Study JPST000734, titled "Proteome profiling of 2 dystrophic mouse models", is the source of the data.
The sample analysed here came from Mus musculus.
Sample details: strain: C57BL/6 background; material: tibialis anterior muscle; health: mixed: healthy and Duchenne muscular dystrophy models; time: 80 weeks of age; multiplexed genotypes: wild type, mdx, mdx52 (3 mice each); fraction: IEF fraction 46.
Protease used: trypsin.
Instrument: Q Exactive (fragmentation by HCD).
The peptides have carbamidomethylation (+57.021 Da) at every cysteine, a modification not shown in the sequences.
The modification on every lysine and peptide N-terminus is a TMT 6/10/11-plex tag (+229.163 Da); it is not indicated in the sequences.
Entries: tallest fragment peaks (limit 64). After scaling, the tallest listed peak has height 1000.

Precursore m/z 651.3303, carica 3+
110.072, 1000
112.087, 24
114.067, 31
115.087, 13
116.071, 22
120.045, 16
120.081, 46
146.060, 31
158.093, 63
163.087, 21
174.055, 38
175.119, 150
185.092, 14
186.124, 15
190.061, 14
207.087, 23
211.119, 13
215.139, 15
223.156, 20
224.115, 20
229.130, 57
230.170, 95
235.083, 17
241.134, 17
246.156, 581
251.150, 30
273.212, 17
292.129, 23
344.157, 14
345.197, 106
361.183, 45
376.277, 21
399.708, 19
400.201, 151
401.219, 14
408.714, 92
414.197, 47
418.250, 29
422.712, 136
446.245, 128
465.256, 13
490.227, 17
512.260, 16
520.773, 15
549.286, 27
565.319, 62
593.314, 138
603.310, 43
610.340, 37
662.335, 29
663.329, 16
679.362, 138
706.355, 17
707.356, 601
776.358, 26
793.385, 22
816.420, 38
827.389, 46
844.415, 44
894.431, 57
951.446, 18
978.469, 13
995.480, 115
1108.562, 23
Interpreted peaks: 175.12 = y1 +R, 246.16 = y2 +A, 361.18 = y3 +D, 490.23 = y4 +E, 603.31 = y5 +L, 793.39 = y6 +W(kyn), 894.43 = y7 +T, 995.48 = y8 +T, 1108.56 = y9 +L, 345.20 = b1 +D, 446.25 = b2 +T, 593.31 = b3 +F, 707.36 = b4 +N, 844.42 = b5 +H, 422.71 = b5++, 158.09 = y1-NH3, 229.13 = y2-NH3, 344.16 = y3-NH3, 776.36 = y6-NH3, 827.39 = b5-NH3, 414.20 = b5-NH3++, 520.77 = b7-H2O++, 418.25 = a2, 565.32 = a3, 679.36 = a4, 816.42 = a5, 215.14 = internal LT, 223.16 = internal HL-CO, 251.15 = internal HL, 292.13 = internal TW(kyn), 512.26 = internal FNHL, 110.07 = imm. H, 112.09 = imm. R-NH3, 120.08 = imm. F, 230.17 = tag ion
Best match: DTFNHLTTW(kyn)LEDAR, 90%
PTMs: oxidation to kynurenine on W9
Calculated monoisotopic mass: 1950.9638 Da
Precursor error: +2.7 ppm
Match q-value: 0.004
Organism: Mus musculus
Neutral mass: 1950.969 Da
Stretches of unproven order: none